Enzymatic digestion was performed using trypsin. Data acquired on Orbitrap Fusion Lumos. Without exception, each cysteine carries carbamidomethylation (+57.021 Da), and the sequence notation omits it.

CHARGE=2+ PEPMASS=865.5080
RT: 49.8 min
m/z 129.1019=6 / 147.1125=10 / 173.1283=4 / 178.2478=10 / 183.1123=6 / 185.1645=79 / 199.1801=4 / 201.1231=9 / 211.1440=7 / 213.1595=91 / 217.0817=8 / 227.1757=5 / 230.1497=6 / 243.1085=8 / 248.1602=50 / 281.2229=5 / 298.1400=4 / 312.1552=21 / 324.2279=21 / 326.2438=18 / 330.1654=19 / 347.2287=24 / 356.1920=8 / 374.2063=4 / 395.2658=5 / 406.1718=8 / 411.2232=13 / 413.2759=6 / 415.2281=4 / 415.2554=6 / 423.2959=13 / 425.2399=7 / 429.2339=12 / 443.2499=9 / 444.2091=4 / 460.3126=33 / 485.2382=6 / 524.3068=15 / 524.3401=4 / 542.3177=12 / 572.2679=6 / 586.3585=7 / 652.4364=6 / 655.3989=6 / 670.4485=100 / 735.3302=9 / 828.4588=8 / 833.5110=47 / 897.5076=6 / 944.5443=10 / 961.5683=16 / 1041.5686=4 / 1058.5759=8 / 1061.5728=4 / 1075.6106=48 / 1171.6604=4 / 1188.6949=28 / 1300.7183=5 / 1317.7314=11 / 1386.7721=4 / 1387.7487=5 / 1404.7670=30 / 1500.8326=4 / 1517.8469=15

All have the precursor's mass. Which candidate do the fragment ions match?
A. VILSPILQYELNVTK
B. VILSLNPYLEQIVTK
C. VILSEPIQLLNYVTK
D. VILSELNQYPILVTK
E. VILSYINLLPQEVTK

D; VILSELNQYPILVTK.

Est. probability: 99%
Identified fragments:
129.1019  y1-H2O
147.1125  y1
173.1283  int. LS-CO
183.1123  int. LS-H2O
185.1645  a2
199.1801  int. IL-CO
201.1231  int. LS
211.1440  int. PI
213.1595  b2
217.0817  int. SE
227.1757  int. IL
230.1497  y2-H2O
243.1085  int. NQ
248.1602  y2
312.1552  int. LSE-H2O
324.2279  int. PIL
326.2438  b3
330.1654  int. LSE
347.2287  y3
356.1920  int. LNQ
374.2063  int. YPI
395.2658  b4-H2O
406.1718  int. NQY
413.2759  b4
423.2959  int. PILV
443.2499  int. ILSE
444.2091  int. SELN
460.3126  y4
485.2382  int. ELNQ
524.3068  b5-H2O
524.3401  int. PILVT
542.3177  b5
652.4364  y6-H2O
655.3989  b6
670.4485  y6
833.5110  y7
897.5076  b8
944.5443  y8-NH3
961.5683  y8
1058.5759  y9-NH3
1075.6106  y9
1171.6604  y10-NH3
1188.6949  y10
1300.7183  y11-NH3
1317.7314  y11
1386.7721  y12-H2O
1387.7487  y12-NH3
1404.7670  y12
1500.8326  y13-NH3
1517.8469  y13